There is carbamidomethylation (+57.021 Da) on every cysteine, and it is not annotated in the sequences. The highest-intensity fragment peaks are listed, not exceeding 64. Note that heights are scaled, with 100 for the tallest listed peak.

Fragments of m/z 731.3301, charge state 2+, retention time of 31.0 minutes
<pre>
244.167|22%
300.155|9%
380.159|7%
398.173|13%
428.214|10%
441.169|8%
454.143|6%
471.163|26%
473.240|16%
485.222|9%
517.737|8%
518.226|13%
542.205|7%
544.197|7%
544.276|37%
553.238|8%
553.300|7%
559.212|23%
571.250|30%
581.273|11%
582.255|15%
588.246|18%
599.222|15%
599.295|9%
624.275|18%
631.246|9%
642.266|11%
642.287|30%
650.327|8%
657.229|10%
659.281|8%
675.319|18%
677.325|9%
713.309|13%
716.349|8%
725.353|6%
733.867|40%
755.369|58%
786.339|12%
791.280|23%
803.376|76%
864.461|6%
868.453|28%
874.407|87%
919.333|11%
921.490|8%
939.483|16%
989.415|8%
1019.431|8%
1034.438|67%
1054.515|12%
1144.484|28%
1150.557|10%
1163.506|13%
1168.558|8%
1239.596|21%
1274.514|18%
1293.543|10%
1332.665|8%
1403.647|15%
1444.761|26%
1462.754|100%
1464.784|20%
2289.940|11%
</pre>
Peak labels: y9 = 874.407; y8 = 803.376; y10 = 1034.438; y5 = 544.276; y11-H2O = 1144.484; y2 = 244.167; b5 = 588.246; y12-NH3 = 1274.514; y6 = 675.319; y4 = 473.240; y8-NH3 = 786.339; b6-NH3 = 642.266; b4 = 428.214; b3 = 300.155; b10 = 989.415; b6 = 659.281
Likeliest peptide: GIEQCAAGMANDPK (secure, 99%)
Molecular formula: C58H96N18O22S2; Calculated monoisotopic mass: 1460.6388 Da; Precursor mass error: +4.7 ppm; Intensity explained: 36%; Bonds covered: 8 of 13; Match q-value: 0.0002; Neutral mass: 1460.646 Da; Residues the ladder does not order: G1-E3, A7-G8, N11-D12, P13-K14

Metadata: In terms of species, the sample is from Adineta vaga. Conditions of this sample: material: whole animal soluble protein extract. Proteins were digested with trypsin. Mass spectrometer: timsTOF Pro.